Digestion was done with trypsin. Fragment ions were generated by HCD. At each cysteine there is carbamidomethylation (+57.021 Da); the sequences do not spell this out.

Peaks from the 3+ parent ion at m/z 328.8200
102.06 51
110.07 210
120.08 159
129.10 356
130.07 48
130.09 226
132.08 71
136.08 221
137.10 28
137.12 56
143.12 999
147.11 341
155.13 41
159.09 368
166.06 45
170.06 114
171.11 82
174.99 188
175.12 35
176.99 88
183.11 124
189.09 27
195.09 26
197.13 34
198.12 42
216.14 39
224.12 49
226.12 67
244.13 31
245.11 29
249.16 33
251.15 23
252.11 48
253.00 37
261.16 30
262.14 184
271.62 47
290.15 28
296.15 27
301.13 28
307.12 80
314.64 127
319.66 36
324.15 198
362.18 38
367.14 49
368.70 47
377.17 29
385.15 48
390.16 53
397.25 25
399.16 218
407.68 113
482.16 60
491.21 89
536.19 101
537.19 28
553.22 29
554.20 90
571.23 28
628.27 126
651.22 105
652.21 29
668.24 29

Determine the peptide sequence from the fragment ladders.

Precursor (3+) at m/z 328.8200: neutral mass 983.438 Da.

Starting from water plus a proton (19.018), the y series reads from the C-terminus:
y1 147.11: +128.09 = K
y2 262.14: +115.03 = a gap consistent with D
y3 377.17: +115.03 = D
y4 491.21: +114.04 = N
y5 628.27: +137.06 = H
Last y ion to MH+: 356.18 = a gap, left open

From these steps alone: [356.18 Da]HND[115.03 Da]K.

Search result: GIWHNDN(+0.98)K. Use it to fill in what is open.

GIW accounts for the 356.18 gap (calc. 356.185).
N(+0.98) accounts for the 115.03 gap (calc. 115.027).
Peptide mass: 983.446 Da (calculated).

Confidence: strong, 90%
Fragment matches: 143.12 -> a2; 159.09 -> imm W; 129.10 -> y1-H2O; 147.11 -> y1; 130.09 -> y1-NH3; 399.16 -> y6-NH3++; 110.07 -> imm H; 324.15 -> WH internal; 262.14 -> y2; 314.64 -> y5++; 628.27 -> y5; 407.68 -> y6++; 491.21 -> y4; 171.11 -> b2; 482.16 -> HNDN(+0.98) internal; 367.14 -> HND internal; 252.11 -> HN internal; 244.13 -> y2-H2O; 553.22 -> WHND internal; 245.11 -> y2-NH3; 377.17 -> y3; 296.15 -> WH-CO internal; 189.09 -> y3++